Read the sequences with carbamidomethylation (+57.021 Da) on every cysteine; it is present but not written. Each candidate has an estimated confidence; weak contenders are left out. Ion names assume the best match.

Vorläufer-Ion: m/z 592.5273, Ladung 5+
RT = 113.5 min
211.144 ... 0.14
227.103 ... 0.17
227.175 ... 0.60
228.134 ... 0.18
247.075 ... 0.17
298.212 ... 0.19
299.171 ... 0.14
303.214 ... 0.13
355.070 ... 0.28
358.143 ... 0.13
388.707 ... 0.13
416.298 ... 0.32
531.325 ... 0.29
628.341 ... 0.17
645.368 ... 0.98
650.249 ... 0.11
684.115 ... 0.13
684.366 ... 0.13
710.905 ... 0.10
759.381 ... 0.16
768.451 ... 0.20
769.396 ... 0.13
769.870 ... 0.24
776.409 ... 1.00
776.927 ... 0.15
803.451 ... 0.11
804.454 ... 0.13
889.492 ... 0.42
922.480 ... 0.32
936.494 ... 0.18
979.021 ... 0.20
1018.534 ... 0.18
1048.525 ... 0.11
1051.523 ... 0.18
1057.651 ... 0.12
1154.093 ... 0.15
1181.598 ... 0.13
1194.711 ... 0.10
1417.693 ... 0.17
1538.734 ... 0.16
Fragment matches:
y2 +KR: 303.21
y3 +I: 416.30
y4 +D: 531.33
y5 +N: 645.37
y6 +M: 776.41
y6++: 388.71
y7 +I: 889.49
y8 +E: 1018.53
y9 +Y: 1181.60
y12 +PEM: 1538.73
y12++: 769.87
y17++: 1048.53
y19+++ +PI: 769.40
b2 +IL: 227.18
b3 +A: 298.21
y5-NH3: 628.34
y6-NH3: 759.38
internal PI: 211.14
internal PE: 227.10
internal AVG: 228.13
internal AVGA: 299.17
internal PEM: 358.14
internal PEMYE: 650.25
Peptide candidates:
1. ILAVGAKPIIGHLHPEMYEIMNDIKR (0.99)
PTMs: none | Theoretical neutral mass: 2957.5983 Da | Bond coverage: 13 of 25 | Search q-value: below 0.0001 | Observed mass: 2957.600 Da

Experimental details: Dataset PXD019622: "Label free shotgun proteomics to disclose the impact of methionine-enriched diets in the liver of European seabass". This one is from Dicentrarchus labrax. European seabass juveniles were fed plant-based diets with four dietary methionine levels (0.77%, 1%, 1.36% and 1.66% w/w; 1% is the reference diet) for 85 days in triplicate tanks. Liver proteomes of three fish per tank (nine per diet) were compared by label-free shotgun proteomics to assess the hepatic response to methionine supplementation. Experimental condition: material: liver; time: 85 days of feeding. Digest: trypsin. For these measurements the instrument was Q Exactive.